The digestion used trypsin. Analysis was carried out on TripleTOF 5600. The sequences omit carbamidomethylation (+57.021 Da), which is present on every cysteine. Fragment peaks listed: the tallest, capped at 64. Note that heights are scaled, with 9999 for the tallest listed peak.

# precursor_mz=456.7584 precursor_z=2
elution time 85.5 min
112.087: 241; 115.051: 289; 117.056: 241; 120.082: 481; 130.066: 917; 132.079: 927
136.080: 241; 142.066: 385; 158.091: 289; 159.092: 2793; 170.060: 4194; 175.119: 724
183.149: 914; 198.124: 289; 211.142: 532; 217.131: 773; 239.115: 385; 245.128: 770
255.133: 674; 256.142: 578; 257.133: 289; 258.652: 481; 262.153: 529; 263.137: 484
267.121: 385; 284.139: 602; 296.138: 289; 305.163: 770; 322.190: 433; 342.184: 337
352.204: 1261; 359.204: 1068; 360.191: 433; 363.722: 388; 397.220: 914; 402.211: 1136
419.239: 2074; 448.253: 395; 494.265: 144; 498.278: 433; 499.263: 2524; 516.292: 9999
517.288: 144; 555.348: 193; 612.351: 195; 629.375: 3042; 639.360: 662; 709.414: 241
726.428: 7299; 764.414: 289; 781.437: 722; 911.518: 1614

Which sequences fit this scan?
1. WPLPPFR - firm

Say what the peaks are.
{"175.12": "y1+", "322.19": "y2+", "419.24": "y3+", "516.29": "y4+", "258.65": "y4++", "629.38": "y5+", "726.43": "y6+", "363.72": "y6++", "284.14": "b2+", "397.22": "b3+", "158.09": "y1-NH3+", "305.16": "y2-NH3+", "402.21": "y3-NH3+", "498.28": "y4-H2O+", "499.26": "y4-NH3+", "612.35": "y5-NH3+", "256.14": "a2+", "183.15": "internal PL-CO", "211.14": "internal PL", "245.13": "internal PF", "112.09": "R-NH3 immonium", "120.08": "F immonium", "159.09": "W immonium"}

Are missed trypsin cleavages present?
Count: 0.

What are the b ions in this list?
b2 and b3.

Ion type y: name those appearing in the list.
y1, y2, y3, y4, y5 and y6.